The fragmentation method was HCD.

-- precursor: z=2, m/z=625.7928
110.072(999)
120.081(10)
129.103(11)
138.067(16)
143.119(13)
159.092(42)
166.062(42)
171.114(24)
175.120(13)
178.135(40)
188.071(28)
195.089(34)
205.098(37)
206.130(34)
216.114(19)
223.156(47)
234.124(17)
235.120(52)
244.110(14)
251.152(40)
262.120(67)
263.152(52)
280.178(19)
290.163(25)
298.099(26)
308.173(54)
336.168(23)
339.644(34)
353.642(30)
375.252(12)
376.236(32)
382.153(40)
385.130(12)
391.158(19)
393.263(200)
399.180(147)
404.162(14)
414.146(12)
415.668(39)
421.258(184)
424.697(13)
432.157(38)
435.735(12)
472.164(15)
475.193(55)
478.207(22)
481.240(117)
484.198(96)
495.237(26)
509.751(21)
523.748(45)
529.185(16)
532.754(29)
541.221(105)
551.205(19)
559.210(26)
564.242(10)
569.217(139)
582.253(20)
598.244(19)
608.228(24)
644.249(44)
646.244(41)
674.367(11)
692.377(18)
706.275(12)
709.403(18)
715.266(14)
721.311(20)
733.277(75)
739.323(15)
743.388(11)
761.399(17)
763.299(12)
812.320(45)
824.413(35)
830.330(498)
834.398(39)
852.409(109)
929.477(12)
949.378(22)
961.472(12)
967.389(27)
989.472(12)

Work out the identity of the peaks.
110.072  immonium H
143.119  a(2)
159.092  immonium W
171.114  b(2)
195.089  internal-HG
205.098  y(1)
223.156  internal-IH-CO
235.120  internal-HP
244.110  y(2)-H2O
251.152  internal-IH
262.120  y(2)
298.099  internal-C(cam)H
308.173  internal-GIH
385.130  internal-SC(cam)H
393.263  a(4)
399.180  y(3)
415.668  y(7)²⁺
421.258  b(4)
432.157  internal-PSSC(cam)
472.164  internal-SSC(cam)H
475.193  y(8)-H2O²⁺
484.198  y(8)²⁺
495.237  b(9)²⁺
523.748  b(10)²⁺
559.210  y(4)
569.217  internal-PSSC(cam)H
646.244  y(5)
674.367  b(7)-H2O
692.377  b(7)
715.266  y(6)-H2O
733.277  y(6)
812.320  y(7)-H2O
824.413  a(8)
830.330  y(7)
834.398  b(8)-H2O
852.409  b(8)
949.378  y(8)-H2O
961.472  a(9)
967.389  y(8)
989.472  b(9)

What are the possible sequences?
LGIHPSSC(cam)HGW
How sure: high, 99%

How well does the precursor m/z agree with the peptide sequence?
The calculated m/z equals 625.7904; accordingly, the error equals +3.9 ppm.

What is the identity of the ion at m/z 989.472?
At m/z 989.472: b(9), corresponding to the first 9 residues (LGIHPSSCH), charge 1+.

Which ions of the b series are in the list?
b2, b4, b7, b8, b9 and b10.